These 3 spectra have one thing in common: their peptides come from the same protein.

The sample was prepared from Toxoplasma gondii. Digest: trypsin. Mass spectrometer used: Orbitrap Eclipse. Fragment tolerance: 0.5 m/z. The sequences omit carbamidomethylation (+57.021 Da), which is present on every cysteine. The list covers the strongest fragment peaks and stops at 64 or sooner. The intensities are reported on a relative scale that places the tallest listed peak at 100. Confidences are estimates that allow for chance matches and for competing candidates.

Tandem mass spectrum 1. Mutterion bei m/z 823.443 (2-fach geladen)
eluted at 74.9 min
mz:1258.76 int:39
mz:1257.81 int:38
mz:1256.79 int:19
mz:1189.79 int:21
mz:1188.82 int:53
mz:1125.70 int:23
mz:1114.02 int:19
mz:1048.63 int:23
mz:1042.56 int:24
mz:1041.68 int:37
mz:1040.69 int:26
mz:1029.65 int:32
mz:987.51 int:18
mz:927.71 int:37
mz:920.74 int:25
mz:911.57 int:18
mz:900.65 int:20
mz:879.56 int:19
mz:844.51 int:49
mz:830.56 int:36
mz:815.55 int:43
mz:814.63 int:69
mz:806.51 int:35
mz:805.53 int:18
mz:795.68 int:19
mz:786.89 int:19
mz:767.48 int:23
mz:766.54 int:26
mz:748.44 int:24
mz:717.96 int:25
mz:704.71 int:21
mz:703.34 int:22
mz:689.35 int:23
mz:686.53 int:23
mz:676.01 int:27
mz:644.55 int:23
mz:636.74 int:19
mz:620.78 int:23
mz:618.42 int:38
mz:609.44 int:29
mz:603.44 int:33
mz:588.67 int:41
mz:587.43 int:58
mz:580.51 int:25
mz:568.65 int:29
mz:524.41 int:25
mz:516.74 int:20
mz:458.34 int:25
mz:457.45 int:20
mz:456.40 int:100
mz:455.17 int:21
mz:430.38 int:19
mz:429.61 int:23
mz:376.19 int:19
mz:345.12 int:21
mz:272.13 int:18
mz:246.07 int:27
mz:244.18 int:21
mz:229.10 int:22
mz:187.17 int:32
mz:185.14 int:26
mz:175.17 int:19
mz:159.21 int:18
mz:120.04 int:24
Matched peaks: [(175.17, "y1 +R"), (456.40, "y4 +PAL"), (587.43, "y5 +M"), (927.71, "y8 +INI"), (1041.68, "y9 +N"), (1188.82, "y10 +M[Oxidation]"), (644.55, "y11(2+) +V"), (272.13, "b3 +ITG"), (458.34, "b5 +SV"), (187.17, "a2"), (244.18, "a3"), (457.45, "y4 isotope"), (1042.56, "y9 isotope"), (1189.79, "y10 isotope")]
Top hit: ITGSVM[Oxidation]NINIMPALR, confident

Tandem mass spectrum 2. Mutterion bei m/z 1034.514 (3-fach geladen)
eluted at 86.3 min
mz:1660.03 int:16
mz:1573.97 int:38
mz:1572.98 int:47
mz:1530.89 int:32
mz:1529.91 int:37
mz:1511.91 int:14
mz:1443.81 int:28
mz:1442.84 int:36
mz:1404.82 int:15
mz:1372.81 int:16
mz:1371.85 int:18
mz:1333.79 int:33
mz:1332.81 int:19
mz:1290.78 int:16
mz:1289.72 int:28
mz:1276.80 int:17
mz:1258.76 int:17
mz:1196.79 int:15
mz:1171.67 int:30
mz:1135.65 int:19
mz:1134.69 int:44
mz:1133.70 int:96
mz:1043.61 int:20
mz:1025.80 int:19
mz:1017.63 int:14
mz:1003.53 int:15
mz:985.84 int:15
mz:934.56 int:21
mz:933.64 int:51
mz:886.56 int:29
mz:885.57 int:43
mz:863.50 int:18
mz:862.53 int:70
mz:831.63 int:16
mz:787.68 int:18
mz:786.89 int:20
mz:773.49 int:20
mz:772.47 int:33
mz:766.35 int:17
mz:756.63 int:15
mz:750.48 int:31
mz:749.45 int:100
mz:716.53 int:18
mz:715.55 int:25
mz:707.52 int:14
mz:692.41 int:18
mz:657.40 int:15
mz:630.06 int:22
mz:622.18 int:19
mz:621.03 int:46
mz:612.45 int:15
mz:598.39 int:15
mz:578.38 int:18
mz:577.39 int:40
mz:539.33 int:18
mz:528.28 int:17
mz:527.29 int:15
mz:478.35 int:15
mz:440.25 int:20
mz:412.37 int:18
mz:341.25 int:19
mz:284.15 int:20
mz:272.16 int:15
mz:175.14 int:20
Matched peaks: [(175.14, "y1 +R"), (478.35, "y4 +SSE"), (577.39, "y5 +V"), (692.41, "y6 +D"), (749.45, "y7 +G"), (862.53, "y8 +L"), (933.64, "y9 +A"), (1133.70, "y11 +VT"), (1289.72, "y13 +GV"), (1404.82, "y14 +D"), (1572.98, "y16 +PA"), (786.89, "y16(2+)"), (1660.03, "y17 +S"), (528.28, "b4"), (657.40, "b5 +E"), (772.47, "b6 +D"), (885.57, "b7 +I"), (1043.61, "b9 +GT"), (1171.67, "b10 +Q"), (1258.76, "b11 +S"), (630.06, "b11(2+)"), (1371.85, "b12 +L"), (1442.84, "b13 +A"), (1529.91, "b14 +S"), (1017.63, "y10-NH3"), (1511.91, "b14-H2O"), (1025.80, "b20-H2O(2+)"), (1196.79, "b24-H2O(2+)"), (578.38, "y5 isotope"), (750.48, "y7 isotope"), (773.49, "b6 isotope"), (863.50, "y8 isotope"), (886.56, "b7 isotope"), (934.56, "y9 isotope"), (1134.69, "y11 isotope"), (1290.78, "y13 isotope"), (1372.81, "b12 isotope"), (1443.81, "b13 isotope"), (1530.89, "b14 isotope"), (1573.97, "y16 isotope")]
Top hit: EREIEDIGTQSLASPADGVVTALGDVSSER, confident

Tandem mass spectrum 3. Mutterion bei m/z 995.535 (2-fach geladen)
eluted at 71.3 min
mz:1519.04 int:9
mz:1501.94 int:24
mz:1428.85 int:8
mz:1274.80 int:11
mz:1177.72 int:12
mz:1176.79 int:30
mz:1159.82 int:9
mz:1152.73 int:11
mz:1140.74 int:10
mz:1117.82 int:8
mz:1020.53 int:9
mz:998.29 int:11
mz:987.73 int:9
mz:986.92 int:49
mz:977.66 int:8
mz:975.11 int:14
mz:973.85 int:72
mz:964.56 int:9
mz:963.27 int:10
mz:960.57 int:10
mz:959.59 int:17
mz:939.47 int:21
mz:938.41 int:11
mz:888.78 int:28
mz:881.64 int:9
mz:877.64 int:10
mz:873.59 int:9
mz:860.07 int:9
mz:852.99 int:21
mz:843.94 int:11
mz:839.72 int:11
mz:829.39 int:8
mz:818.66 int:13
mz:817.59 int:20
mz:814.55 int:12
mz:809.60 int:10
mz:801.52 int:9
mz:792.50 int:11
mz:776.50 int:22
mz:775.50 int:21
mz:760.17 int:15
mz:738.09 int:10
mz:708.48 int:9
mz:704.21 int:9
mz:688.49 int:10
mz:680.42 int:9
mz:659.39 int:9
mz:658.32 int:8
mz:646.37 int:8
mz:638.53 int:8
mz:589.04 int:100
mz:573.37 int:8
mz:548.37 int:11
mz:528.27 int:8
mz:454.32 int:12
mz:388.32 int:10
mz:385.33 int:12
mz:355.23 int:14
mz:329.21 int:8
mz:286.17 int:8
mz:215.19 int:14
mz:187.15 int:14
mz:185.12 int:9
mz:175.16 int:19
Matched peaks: [(175.16, "y1 +R"), (385.33, "y3 +PL"), (548.37, "y4 +Y"), (817.59, "y6 +IR"), (1176.79, "y9 +TEE"), (589.04, "y9(2+)"), (646.37, "y10(2+) +D"), (760.17, "y13(2+) +GGI"), (809.60, "y14(2+) +V"), (852.99, "y15(2+) +S"), (888.78, "y16(2+) +A"), (215.19, "b2 +TL"), (286.17, "b3 +A"), (814.55, "b9"), (355.23, "b4-H2O"), (454.32, "b5-H2O"), (187.15, "a2"), (986.92, "parent-H2O(2+)"), (818.66, "y6 isotope"), (1177.72, "y9 isotope")]
Top hit: TLASVGGIDTEEIRYPLR, confident

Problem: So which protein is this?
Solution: Phosphatidylserine decarboxylase proenzyme, mitochondrial (TGME49_225550, S8F0R8).

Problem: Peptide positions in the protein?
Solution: ITGSVMNINIMPALR (140-154), TLASVGGIDTEEIRYPLR (160-177), EREIEDIGTQSLASPADGVVTALGDVSSER (194-223).

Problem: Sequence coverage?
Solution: Out of 427 residues, 63; that is 15%.